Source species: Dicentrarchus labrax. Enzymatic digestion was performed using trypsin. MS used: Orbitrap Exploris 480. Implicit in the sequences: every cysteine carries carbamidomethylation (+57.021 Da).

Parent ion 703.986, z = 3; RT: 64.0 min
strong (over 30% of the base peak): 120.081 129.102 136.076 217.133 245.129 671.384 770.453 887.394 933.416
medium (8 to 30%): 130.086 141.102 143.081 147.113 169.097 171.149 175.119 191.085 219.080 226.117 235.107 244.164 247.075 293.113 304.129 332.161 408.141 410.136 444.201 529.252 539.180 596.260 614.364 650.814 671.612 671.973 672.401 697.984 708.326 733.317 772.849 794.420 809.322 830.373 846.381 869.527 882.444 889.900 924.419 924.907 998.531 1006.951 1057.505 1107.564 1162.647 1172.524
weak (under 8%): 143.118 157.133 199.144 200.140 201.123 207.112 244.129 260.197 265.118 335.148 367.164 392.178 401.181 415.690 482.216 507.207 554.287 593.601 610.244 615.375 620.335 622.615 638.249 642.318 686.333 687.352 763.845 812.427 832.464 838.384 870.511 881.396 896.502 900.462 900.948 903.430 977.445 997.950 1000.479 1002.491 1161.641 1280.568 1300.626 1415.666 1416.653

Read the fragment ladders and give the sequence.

The precursor at m/z 703.986, charge 3+, has a neutral mass of 2108.936 Da.

Take water plus a proton (19.018) as the start and read the y series from the C-terminus:
y1 175.119: +156.101 = R
y2 335.148: +160.029 = C(+57.02)
y3 482.216: +147.068 = F
y4 596.260: +114.044 = N
y5 733.317: +137.057 = H
y6 830.373: +97.056 = P
y7 887.394: +57.021 = G
y8 1000.479: +113.085 = L/I
y9 1057.505: +57.026 = G
y10 1172.524: +115.019 = D
y11 1300.626: +128.102 = K
MH+ - last y ion: 809.32 = a gap of unknown composition

The b ions, taken from the N-terminus, build up from a proton (1.007):
b2 245.129: +244.122 = maybe F + P, or L/I + M; order not shown
b3 332.161: +87.032 = S
b(n) 1280.568: +948.407 = a gap of unknown composition

Between the cleavages of b 332.161 and y 1300.626, by the precursor mass: 478.16 = a gap of unknown composition

What the steps support is <244.122>S<478.16>KDGLGPHNFCR; they leave the rest open. I and L are not distinguished.

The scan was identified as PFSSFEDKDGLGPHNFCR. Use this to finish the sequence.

244.122 Da is PF, whose residues add up to 244.121.
478.16 Da is SFED, whose residues add up to 478.170.
The peptide's calculated mass is 2108.937 Da.

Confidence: 0.99
Annotation: y1 (175.119); y2 (335.148); y3 (482.216); y4 (596.260); y5 (733.317); y5++ (367.164); y6 (830.373); y6++ (415.690); y7 (887.394); y7++ (444.201); y8 (1000.479); y9 (1057.505); y9++ (529.252); y10 (1172.524); y11 (1300.626); y11++ (650.814); y12++ (708.326); y13++ (772.849); y14++ (846.381); y15++ (889.900); y15+++ (593.601); y16++ (933.416); y16+++ (622.615); y17++ (1006.951); b2 (245.129); b3 (332.161); b12 (1280.568); y13-H2O++ (763.845); y16-H2O++ (924.419); y16-NH3++ (924.907); y17-H2O++ (997.950); b4-H2O (401.181); a2 (217.133); precursor-H2O+++ (697.984); int. FS-CO (207.112); int. FS (235.107); int. DK (244.129); immonium F (120.081)